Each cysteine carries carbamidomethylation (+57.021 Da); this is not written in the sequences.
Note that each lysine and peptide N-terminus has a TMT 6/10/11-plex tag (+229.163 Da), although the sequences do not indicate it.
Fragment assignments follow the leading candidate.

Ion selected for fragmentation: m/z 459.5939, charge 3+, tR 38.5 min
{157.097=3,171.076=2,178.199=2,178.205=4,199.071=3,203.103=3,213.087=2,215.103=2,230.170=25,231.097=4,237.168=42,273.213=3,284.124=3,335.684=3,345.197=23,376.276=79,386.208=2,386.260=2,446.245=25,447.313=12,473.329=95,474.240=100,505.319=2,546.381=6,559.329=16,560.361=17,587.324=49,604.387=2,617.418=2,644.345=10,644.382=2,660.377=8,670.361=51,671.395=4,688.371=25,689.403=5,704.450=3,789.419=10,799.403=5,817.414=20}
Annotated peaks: 203.103 (internal-TE-CO), 213.087 (internal-TE-H2O), 230.170 (intact tag), 231.097 (internal-TE), 237.168 (y2++), 345.197 (b1), 376.276 (y1), 446.245 (a2), 473.329 (y2), 474.240 (b2), 559.329 (a3), 560.361 (y3), 587.324 (b3), 660.377 (a4), 670.361 (b4-H2O), 671.395 (y4-H2O), 688.371 (b4), 689.403 (y4), 789.419 (a5), 799.403 (b5-H2O), 817.414 (b5)
Call: DELTESPK - 99%
Modified residues: only the fixed ones; Formula: C54[13C]8H103N11[15N]2O21; Monoisotopic mass: 1375.7601 Da; Intensity explained: 90%; Neutral mass: 1375.760 Da

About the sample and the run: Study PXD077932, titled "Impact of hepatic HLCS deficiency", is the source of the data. Taxonomy: Mus musculus. Recorded for this sample: run type: fraction series; material: liver; genotype: Hlcs floxed; time: 24 h fasted; tmt mix: eGFP-injected control and iCre-injected Hlcs liver knockout; fraction: 23. Digestion was done with trypsin. Instrument: Orbitrap Fusion Lumos, HCD.